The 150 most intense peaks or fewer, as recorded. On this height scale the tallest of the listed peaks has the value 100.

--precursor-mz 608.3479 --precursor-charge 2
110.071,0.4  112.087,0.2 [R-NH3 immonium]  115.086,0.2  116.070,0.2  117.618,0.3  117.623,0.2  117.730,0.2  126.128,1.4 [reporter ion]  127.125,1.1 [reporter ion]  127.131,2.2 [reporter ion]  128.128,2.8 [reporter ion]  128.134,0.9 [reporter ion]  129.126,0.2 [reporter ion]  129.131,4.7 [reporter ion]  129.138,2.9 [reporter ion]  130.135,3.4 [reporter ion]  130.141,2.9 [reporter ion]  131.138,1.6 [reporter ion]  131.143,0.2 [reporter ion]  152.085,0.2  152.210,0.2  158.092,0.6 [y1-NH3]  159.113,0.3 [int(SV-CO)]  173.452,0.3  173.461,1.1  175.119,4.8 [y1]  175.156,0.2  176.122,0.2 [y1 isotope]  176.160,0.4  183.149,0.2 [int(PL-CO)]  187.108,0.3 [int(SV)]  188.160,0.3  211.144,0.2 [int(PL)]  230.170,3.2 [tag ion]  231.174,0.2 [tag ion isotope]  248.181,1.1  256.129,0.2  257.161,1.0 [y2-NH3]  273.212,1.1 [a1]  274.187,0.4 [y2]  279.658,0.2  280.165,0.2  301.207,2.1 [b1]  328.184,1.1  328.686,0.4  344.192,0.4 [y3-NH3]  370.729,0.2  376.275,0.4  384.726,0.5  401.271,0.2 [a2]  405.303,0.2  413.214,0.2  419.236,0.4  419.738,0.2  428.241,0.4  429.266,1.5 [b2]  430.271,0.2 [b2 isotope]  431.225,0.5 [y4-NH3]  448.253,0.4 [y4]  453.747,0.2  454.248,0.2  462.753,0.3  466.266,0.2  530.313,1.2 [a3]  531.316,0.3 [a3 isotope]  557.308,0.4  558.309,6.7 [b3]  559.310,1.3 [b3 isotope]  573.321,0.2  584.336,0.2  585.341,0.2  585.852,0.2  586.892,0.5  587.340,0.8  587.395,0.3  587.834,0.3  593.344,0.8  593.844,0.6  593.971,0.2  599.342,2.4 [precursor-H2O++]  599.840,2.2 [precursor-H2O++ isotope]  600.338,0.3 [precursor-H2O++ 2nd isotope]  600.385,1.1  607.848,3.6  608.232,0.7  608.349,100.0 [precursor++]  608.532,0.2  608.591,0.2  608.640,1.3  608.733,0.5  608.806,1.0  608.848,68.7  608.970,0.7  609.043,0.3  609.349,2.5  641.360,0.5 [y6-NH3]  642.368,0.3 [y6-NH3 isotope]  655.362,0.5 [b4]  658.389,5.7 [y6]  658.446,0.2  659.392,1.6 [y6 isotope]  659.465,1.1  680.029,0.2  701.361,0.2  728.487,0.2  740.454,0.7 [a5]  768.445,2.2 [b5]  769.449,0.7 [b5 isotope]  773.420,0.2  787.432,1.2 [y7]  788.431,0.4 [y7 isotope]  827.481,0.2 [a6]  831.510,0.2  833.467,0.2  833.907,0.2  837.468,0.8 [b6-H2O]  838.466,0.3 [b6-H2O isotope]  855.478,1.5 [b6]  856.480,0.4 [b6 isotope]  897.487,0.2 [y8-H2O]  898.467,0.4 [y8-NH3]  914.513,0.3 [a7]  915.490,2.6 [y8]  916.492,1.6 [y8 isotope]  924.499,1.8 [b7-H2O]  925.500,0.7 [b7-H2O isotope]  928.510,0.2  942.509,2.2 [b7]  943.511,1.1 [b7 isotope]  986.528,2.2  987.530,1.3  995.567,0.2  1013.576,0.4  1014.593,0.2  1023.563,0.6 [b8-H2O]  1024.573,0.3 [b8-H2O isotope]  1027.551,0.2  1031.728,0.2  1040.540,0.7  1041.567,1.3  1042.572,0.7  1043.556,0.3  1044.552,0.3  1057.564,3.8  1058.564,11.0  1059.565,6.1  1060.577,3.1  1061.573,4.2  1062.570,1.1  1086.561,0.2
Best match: (+229.16)-AQEPLSSVR
Match probability: 99%
Close rivals: none found
Elemental formula: C49[13C]4H91N14[15N]O17 | Monoisotopic mass: 1214.6822 Da | Precursor error: -0.8 ppm | Bonds covered: 8 of 8 | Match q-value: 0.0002 | Protein: Dual 3',5'-cyclic-AMP and -GMP phosphodiesterase 11A (PDE11A, Q9HCR9) | Residues: 145-153 | Species: Homo sapiens | Order not shown by the fragments: none

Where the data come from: The sample was taken from Homo sapiens. Sample conditions: material: sperm from semen; clinical group: normal. The protease used was trypsin. Spectra from Orbitrap Fusion, fragmentation method HCD.